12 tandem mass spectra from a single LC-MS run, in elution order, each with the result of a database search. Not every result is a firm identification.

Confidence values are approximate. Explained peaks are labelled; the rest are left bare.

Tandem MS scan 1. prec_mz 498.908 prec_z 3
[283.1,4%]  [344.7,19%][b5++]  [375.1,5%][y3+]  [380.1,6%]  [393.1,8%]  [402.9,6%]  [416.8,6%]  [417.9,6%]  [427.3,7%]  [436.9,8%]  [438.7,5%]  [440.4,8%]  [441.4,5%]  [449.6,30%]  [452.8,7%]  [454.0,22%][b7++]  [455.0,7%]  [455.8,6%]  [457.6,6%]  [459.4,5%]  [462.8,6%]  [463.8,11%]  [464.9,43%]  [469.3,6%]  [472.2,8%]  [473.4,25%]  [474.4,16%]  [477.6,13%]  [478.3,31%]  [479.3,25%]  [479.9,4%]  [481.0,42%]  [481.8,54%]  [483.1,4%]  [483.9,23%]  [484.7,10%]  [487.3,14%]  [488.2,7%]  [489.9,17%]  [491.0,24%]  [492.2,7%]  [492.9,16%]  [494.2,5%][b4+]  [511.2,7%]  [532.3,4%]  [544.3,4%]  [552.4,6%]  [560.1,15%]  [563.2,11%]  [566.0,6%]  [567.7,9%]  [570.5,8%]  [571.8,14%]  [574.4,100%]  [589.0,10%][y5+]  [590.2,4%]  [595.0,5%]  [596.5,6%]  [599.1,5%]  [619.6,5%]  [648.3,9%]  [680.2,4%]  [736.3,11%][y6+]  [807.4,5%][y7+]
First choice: HNLEH[Carbamidomethyl]AFDVAER - low; else [Carbamidomethyl]-HNLEHAFDVAER - very low; else H[Carbamidomethyl]NLEHAFDVAER - very low

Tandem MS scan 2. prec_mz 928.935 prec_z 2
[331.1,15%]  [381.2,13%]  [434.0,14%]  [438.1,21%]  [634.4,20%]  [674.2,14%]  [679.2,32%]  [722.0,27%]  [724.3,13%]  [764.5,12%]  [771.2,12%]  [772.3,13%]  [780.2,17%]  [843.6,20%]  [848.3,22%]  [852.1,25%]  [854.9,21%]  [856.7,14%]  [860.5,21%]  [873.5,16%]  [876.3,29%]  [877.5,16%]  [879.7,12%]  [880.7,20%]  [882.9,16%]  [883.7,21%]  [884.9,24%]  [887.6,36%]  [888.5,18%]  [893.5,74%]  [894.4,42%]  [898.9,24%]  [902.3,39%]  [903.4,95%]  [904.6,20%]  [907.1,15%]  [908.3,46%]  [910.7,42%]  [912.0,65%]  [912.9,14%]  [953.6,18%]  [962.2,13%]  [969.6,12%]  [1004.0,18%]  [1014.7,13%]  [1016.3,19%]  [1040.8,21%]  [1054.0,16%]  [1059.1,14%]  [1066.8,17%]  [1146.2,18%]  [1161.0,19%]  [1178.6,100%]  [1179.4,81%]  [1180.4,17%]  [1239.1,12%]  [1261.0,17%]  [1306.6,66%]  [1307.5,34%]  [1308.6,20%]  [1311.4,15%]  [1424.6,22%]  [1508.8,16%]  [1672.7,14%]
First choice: unknown

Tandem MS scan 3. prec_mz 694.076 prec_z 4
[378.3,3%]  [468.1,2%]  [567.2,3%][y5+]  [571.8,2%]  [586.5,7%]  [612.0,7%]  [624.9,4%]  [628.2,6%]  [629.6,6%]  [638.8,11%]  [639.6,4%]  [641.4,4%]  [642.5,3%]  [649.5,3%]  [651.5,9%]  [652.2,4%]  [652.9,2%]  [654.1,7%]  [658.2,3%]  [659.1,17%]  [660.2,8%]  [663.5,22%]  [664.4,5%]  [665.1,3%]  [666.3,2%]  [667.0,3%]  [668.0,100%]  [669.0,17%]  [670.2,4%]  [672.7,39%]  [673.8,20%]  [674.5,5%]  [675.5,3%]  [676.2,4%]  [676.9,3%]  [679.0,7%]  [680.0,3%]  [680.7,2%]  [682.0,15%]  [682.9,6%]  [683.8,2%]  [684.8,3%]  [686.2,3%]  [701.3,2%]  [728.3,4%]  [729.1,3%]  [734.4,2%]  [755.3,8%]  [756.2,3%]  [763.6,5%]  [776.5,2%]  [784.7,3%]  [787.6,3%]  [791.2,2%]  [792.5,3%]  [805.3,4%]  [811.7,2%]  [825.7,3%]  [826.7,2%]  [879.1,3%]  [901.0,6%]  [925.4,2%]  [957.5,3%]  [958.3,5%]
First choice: [Carbamidomethyl]-ADQELMTYSHDNIIC[Carbamidomethyl]GITSVSFSK - very low; else ADQELMTYSH[Carbamidomethyl]DNIIC[Carbamidomethyl]GITSVSFSK - very low; else ADQELM[Carbamidomethyl]TYSHDNIIC[Carbamidomethyl]GITSVSFSK - very low

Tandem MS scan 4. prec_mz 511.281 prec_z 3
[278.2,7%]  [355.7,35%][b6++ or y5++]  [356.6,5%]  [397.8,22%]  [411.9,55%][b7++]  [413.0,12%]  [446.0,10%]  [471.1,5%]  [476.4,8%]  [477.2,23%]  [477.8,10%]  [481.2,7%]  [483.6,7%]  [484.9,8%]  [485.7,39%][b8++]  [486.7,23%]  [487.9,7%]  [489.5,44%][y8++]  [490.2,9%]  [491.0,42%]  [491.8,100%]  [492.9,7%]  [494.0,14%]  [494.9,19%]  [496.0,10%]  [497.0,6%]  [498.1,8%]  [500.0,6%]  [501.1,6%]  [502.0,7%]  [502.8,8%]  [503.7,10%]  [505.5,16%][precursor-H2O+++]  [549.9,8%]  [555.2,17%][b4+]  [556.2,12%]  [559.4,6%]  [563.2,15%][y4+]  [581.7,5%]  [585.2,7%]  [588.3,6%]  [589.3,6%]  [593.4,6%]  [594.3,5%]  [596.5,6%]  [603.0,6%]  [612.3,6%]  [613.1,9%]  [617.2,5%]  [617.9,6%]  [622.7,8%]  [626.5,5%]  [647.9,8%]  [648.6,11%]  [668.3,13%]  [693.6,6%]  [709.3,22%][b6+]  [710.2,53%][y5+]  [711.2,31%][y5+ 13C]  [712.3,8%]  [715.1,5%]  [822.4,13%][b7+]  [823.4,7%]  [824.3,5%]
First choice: [Carbamidomethyl]-IRVEPGLFEWTK - low; else IRVE[Carbamidomethyl]PGLFEWTK - very low

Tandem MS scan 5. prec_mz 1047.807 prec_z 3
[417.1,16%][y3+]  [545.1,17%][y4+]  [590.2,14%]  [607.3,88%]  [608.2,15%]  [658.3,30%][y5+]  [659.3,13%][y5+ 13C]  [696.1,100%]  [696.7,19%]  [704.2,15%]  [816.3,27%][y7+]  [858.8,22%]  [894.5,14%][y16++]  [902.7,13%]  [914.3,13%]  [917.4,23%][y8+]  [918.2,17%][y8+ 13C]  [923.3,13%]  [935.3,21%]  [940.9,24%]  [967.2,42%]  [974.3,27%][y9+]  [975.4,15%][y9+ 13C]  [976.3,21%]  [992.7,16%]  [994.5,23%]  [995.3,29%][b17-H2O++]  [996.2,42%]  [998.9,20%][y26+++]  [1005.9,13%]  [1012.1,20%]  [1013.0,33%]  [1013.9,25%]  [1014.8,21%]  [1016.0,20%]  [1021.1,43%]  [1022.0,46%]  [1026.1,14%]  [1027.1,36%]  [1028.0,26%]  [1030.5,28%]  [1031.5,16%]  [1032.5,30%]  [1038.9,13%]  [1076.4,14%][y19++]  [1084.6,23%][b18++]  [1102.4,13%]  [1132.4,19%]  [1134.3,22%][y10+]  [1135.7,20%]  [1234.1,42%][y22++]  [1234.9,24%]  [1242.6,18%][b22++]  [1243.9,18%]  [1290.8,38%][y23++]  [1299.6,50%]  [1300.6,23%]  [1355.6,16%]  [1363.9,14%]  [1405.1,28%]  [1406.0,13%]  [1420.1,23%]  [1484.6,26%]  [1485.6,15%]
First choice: FWEVIGEEH[Carbamidomethyl]GIDC[Carbamidomethyl]AGSYC[Carbamidomethyl]GTSALQLER - low; else FWEVIGE[Carbamidomethyl]EHGIDC[Carbamidomethyl]AGSYC[Carbamidomethyl]GTSALQLER - very low; else FWEVIGEEHGID[Carbamidomethyl]C[Carbamidomethyl]AGSYC[Carbamidomethyl]GTSALQLER - very low; else FWEVIGEE[Carbamidomethyl]HGIDC[Carbamidomethyl]AGSYC[Carbamidomethyl]GTSALQLER - very low

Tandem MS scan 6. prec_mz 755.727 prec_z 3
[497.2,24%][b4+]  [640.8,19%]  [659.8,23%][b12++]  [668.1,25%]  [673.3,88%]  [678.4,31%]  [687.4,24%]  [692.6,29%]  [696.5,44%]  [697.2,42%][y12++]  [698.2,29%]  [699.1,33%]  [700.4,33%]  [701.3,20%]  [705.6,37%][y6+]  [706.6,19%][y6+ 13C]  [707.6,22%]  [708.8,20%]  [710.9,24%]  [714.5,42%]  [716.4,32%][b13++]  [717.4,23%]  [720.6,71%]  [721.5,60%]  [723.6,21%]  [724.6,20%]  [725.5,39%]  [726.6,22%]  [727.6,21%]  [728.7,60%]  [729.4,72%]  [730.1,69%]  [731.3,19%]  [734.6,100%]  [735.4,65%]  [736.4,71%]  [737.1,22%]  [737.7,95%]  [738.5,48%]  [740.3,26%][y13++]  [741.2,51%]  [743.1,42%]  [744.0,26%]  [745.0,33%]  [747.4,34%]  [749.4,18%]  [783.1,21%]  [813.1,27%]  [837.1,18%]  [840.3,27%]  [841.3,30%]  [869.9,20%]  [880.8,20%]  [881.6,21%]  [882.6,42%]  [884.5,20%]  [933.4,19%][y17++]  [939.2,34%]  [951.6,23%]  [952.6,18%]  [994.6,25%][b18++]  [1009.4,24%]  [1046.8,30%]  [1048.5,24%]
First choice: [Carbamidomethyl]-TLKPGTMSVQAFLEEANLMK - very low

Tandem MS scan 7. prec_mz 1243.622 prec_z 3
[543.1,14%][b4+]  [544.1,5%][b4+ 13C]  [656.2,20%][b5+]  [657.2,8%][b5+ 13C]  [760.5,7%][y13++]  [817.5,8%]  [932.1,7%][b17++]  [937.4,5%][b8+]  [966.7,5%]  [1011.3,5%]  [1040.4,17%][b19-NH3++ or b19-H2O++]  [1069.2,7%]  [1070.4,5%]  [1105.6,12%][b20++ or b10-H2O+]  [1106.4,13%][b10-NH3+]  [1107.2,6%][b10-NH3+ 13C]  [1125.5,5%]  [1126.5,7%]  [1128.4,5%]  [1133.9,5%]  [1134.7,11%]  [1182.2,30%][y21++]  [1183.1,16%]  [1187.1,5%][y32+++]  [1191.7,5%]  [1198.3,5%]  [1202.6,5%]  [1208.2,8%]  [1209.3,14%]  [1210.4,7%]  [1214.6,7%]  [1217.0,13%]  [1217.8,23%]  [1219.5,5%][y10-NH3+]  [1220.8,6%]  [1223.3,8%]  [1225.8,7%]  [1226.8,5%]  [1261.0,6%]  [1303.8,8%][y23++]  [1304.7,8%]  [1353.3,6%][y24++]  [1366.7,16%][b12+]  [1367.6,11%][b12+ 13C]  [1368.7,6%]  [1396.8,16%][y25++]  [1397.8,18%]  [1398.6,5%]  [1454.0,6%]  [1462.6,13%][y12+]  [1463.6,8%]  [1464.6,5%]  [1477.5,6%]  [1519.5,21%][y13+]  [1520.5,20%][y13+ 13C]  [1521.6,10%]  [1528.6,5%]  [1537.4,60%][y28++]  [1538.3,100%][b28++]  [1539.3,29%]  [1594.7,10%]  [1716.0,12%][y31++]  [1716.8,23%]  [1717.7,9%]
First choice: [Carbamidomethyl]-IQDEIPALSVSRPQTGLSFLGPEPEDLEDLYSR - low

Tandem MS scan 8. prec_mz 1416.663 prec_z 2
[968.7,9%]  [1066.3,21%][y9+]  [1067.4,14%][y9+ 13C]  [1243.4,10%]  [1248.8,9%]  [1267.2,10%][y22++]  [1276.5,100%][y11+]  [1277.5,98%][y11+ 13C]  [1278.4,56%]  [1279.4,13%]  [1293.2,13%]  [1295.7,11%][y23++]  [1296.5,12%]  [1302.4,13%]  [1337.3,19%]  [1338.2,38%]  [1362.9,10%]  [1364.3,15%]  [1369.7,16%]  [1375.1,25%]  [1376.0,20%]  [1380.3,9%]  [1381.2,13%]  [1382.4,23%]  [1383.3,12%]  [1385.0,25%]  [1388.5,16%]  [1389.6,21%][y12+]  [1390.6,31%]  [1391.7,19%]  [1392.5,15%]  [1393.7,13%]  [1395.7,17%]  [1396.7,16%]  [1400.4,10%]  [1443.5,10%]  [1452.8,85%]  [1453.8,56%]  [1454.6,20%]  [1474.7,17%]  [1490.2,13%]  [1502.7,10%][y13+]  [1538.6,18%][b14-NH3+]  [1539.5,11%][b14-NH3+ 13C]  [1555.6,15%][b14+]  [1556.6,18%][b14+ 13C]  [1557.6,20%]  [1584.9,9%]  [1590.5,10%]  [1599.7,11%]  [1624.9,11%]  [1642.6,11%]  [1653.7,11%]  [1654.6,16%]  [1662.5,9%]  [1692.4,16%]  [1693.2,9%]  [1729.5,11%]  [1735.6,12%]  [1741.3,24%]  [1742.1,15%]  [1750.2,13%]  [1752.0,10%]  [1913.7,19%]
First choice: QLGESFSGIYC[Carbamidomethyl]SLLPLGC[Carbamidomethyl]WSADSQR with an M+1 precursor - medium; else Q[Deamidated]LGESFSGIYC[Carbamidomethyl]SLLPLGC[Carbamidomethyl]WSADSQR - very low

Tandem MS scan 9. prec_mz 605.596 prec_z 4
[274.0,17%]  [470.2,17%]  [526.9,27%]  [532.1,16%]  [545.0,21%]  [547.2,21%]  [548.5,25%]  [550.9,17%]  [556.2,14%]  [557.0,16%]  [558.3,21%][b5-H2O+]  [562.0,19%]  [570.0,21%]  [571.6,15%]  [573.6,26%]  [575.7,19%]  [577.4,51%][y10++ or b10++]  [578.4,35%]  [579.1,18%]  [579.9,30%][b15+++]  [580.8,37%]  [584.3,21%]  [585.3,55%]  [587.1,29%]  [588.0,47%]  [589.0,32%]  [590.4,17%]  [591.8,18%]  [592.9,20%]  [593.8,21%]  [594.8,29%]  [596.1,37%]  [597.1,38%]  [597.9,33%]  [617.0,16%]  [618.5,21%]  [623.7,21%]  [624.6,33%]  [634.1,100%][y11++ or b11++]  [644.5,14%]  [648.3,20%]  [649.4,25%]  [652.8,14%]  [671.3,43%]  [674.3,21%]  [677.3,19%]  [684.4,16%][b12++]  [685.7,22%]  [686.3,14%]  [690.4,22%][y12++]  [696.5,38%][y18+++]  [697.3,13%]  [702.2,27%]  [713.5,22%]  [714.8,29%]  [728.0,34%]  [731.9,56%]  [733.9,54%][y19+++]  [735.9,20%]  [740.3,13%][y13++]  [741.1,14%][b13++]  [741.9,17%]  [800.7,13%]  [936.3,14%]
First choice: GYLELLDHVLLTLQKPNPDLK - high
Share of listed intensity explained: 22%
Stretches of unproven order: G1-Y2, E4-H8, L10-T12, Q14-K15, P16-K21

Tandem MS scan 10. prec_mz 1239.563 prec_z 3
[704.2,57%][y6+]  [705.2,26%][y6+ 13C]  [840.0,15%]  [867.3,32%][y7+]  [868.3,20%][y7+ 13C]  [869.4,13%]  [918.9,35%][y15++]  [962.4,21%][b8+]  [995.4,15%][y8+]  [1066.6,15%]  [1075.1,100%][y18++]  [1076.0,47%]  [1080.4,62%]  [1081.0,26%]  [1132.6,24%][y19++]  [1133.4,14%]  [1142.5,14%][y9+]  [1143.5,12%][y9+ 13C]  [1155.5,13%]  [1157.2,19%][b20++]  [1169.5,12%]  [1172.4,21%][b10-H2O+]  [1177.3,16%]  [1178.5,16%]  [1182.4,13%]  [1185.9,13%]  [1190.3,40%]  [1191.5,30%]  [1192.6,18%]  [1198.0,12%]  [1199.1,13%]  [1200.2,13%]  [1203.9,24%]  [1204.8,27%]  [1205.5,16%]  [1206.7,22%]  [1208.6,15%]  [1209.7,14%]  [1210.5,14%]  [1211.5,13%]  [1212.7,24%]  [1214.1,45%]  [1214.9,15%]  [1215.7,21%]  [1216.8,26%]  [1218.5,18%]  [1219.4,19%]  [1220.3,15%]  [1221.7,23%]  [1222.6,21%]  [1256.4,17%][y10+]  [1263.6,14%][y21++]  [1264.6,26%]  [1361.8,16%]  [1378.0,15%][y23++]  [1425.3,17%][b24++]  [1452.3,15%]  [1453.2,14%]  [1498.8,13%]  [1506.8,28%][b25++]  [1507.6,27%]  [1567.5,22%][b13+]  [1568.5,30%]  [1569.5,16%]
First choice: EEKEIADFDIFDDPESPFSTFNFQYPNQAFK with an M+1 precursor - fairly high
Share of listed intensity explained: 35%
Stretches of unproven order: E1-F8, D9-I10, F11-D12, P14-S16, P17-T20, P26-K31

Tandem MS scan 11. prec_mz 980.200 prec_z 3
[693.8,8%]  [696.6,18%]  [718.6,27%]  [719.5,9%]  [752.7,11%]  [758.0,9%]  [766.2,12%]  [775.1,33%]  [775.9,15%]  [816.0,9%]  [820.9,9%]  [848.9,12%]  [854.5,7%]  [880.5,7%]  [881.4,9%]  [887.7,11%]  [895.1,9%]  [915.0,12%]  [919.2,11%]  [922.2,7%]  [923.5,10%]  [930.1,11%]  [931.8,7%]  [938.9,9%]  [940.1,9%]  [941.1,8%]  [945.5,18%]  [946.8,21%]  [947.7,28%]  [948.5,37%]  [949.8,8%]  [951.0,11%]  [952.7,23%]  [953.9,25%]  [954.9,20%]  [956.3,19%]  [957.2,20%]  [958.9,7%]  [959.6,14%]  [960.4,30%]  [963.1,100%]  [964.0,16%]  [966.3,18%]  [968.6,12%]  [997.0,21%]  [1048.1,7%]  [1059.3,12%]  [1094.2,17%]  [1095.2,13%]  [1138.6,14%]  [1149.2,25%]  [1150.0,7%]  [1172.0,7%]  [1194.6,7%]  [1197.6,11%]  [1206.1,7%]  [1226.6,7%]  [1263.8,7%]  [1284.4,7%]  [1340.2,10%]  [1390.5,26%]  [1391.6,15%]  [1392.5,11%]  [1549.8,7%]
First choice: no reliable match

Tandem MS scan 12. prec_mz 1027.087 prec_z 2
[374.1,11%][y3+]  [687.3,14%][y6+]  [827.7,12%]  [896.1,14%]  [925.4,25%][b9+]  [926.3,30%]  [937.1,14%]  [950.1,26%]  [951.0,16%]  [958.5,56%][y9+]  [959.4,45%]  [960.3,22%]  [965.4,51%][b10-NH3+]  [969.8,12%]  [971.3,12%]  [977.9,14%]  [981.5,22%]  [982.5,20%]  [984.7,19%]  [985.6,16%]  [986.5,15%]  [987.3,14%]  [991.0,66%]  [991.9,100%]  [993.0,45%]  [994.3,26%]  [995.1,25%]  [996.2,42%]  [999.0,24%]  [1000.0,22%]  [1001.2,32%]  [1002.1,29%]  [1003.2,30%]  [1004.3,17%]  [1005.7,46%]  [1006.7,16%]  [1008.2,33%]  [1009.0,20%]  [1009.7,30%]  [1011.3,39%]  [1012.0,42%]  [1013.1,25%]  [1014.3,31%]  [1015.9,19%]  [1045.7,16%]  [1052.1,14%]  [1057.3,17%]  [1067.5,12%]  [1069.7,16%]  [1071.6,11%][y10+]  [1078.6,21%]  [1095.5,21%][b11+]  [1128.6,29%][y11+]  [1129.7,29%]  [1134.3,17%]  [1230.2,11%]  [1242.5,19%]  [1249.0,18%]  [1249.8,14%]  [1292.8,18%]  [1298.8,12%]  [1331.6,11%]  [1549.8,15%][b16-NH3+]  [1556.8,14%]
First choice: [Carbamidomethyl]-GAQLAAENLGISLASLLLNK - very low

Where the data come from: The peptides come from proteins digested with trypsin. Peptides were fragmented with CID. MS2 resolution: low (0.5 m/z tolerance).